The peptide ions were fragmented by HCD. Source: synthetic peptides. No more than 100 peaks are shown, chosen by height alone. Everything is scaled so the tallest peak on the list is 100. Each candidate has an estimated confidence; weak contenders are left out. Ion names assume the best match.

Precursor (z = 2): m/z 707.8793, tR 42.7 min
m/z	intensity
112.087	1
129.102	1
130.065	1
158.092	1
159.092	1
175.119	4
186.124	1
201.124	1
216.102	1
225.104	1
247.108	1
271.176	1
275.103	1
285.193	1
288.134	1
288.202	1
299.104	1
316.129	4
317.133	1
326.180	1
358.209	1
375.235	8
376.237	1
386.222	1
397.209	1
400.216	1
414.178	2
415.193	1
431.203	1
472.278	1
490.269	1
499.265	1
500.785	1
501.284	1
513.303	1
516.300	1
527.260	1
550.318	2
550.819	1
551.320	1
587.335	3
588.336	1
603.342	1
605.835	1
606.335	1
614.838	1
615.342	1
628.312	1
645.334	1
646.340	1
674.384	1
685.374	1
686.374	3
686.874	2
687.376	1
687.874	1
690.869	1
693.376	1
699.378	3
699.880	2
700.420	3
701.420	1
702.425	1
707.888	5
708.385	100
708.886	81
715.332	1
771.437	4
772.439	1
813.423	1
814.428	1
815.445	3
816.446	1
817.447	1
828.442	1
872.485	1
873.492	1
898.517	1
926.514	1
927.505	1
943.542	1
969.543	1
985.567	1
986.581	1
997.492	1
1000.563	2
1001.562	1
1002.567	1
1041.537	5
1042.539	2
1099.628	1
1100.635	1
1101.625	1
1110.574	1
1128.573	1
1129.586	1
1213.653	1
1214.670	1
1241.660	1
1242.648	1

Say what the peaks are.
175.119 y1 +R, 288.202 y2 +L, 587.335 y5 +PAM, 700.420 y6 +L, 815.445 y7 +D, 943.542 y8 +K, 472.278 y8++, 1000.563 y9 +G, 500.785 y9++, 1099.628 y10 +V, 550.318 y10++, 614.838 y11++ +E, 316.129 b2 +WE, 415.193 b3 +V, 715.332 b6 +GKD, 158.092 y1-NH3, 271.176 y2-NH3, 926.514 y8-NH3, 605.835 y11-H2O++, 288.134 a2, 699.378 precursor-NH3++, 285.193 VGK internal, 397.209 DLPA internal, 400.216 VGKD internal, 112.087 imm(R-NH3), 159.092 imm(W), 317.133 b2 isotope, 501.284 y9++ isotope, 550.819 y10++ isotope, 551.320 y10++ 2nd isotope, 588.336 y5 isotope, 606.335 y11-H2O++ isotope, 615.342 y11++ isotope, 699.880 precursor-NH3++ isotope, 701.420 y6 isotope, 702.425 y6 2nd isotope, 816.446 y7 isotope, 817.447 y7 2nd isotope, 1001.562 y9 isotope, 1002.567 y9 2nd isotope, 1100.635 y10 isotope

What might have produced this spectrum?
1. WEVGKDLPAMLR (confidence 0.99)

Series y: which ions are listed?
y1, y2, y5, y6, y7, y8, y9, y10 and y11.

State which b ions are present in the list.
b2, b3 and b6.